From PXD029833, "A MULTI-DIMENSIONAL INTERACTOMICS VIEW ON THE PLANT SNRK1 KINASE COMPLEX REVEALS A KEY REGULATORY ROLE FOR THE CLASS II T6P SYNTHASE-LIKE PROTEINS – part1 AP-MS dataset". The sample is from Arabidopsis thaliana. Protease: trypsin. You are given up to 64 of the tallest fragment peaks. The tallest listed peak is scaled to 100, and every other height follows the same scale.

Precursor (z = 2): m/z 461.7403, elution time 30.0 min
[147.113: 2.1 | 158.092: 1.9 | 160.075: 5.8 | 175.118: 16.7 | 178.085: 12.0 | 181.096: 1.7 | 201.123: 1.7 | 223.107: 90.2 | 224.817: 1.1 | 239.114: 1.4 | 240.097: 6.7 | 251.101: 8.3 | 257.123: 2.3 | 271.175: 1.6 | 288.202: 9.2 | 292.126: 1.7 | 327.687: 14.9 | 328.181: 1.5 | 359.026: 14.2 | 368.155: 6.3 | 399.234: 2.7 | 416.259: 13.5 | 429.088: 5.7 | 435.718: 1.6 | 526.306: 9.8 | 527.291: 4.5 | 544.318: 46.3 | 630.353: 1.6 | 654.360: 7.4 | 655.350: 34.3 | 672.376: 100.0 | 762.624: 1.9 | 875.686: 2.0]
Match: SYQQQLR (prob. 99%)
Elemental formula: C39H63N13O13
Calculated mass: 921.4668 Da
Explained intensity: 80%
Backbone bonds with an ion: 5 of 6
Observed mass: 921.466 Da
Residues whose order the peaks leave open: S1-Y2
Peak identities: 158.092 (y1-NH3); 175.118 (y1); 223.107 (a2); 251.101 (b2); 257.123 (internal-QQ); 271.175 (y2-NH3); 288.202 (y2); 292.126 (internal-YQ); 328.181 (y5-NH3^2); 399.234 (y3-NH3); 416.259 (y3); 526.306 (y4-H2O); 527.291 (y4-NH3); 544.318 (y4); 655.350 (y5-NH3); 672.376 (y5)